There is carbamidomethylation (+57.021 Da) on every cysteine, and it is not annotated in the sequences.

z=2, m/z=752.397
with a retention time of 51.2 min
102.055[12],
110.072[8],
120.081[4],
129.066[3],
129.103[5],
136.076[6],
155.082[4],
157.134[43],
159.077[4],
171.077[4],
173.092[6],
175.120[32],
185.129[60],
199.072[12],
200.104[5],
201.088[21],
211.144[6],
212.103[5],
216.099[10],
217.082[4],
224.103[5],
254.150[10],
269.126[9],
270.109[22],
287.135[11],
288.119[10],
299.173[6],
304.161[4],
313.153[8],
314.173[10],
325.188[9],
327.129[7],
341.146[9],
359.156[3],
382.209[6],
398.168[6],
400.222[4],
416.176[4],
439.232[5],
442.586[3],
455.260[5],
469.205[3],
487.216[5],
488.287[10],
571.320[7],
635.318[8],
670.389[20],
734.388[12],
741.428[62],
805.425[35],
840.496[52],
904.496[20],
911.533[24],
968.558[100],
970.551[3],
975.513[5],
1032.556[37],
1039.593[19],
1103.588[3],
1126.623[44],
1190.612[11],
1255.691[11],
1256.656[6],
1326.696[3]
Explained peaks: 968.558 y10-CH4SO | 741.428 y7-CH4SO | 185.129 b2 | 840.496 y8-CH4SO | 1126.623 y12-CH4SO | 157.134 a2 | 1032.556 y10 | 805.425 y7 | 175.120 y1 | 911.533 y9-CH4SO | 270.109 int AES-H2O | 670.389 y6-CH4SO | 904.496 y8 | 1039.593 y11-CH4SO | 102.055 imm. E | 734.388 y6 | 287.135 y2-NH3 | 1190.612 y12 | 216.099 int SAG | 288.119 int AES | 314.173 b3 | 488.287 y4 | 635.318 y5 | 571.320 y5-CH4SO | 299.173 int AGAV | 200.104 int AGA | 304.161 y2 | 400.222 y3-NH3 | 1103.588 y11 | 1326.696 y14-CH4SO | 359.156 int AESA
Ranked matches:
1. IAESAGAVAVM(ox)ALER [firm, 99%]
Modified residues: oxidation on M11
Elemental formula: C63H110N18O22S
Calculated mass: 1502.7763 Da
Explained intensity: 77%
Bond coverage: 11 of 14
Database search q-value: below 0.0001
Source protein: Pyridoxal 5'-phosphate synthase subunit PdxS (pdxS, A0A0B7GZH6)
Position in protein: 27-41
Observed mass: 1502.779 Da

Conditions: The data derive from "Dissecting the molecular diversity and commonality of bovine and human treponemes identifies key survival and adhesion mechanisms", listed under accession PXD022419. Conditions of this sample: material: cell pellet. For digestion, trypsin was used. The data come from Q Exactive.